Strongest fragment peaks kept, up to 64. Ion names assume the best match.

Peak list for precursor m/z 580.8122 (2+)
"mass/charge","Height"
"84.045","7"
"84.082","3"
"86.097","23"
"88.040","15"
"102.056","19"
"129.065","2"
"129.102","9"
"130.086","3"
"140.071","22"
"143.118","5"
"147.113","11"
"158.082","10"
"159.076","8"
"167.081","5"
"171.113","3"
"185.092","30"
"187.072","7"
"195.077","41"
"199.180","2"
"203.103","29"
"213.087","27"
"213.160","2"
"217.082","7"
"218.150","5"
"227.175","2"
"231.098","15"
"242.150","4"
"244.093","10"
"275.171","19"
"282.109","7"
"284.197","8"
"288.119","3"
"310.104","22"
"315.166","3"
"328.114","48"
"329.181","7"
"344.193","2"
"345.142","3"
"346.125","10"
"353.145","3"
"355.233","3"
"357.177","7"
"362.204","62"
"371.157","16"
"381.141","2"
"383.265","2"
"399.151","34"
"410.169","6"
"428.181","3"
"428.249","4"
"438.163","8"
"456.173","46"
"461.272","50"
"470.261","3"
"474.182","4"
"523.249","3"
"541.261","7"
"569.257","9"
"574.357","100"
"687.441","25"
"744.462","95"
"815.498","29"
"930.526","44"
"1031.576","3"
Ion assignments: 574.357: y6 | 744.462: y8 | 362.204: y4 | 461.272: y5 | 328.114: b3-H2O | 456.173: b5-H2O | 930.526: y10 | 399.151: b4-H2O | 203.103: a2 | 815.498: y9 | 213.087: b2-H2O | 687.441: y7 | 86.097: Imm-L/I | 102.056: a1 | 275.171: y3 | 88.040: Imm-D | 231.098: b2 | 147.113: y1 | 244.093: internal DAG | 346.125: b3 | 569.257: b6-H2O | 129.102: y1-H2O | 284.197: internal GII | 159.076: internal DA-CO | 187.072: internal DA | 357.177: internal DAGI | 84.045: Imm-E-H2O | 217.082: internal TD | 218.150: y2 | 143.118: internal GI-CO | 474.182: b5 | 242.150: internal AGI | 1031.576: y11 | 288.119: internal TDA | 84.082: Imm-K-NH3 | 171.113: internal GI | 345.142: internal TDAG | 315.166: internal VSGA | 130.086: y1-NH3 | 355.233: internal AGII | 383.265: internal GIIV | 199.180: internal II-CO | 344.193: y4-H2O | 213.160: internal IV | 227.175: internal II | 129.065: internal AG
Putative peptide: ETDAGIIVSGAK, secure, 99%
Modifications: none
Formula: C49H85N13O19
Calculated mass: 1159.6085 Da
Error: +1.2 ppm
Matched intensity: 81%
Backbone bonds with an ion: 11 of 11
Taxon: Photorhabdus laumondii
Measured neutral mass: 1159.610 Da

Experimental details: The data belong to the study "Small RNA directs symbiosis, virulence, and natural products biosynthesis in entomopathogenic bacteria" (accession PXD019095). Sample organism: Photorhabdus laumondii. The sample was digested using trypsin. MS instrument: Q Exactive.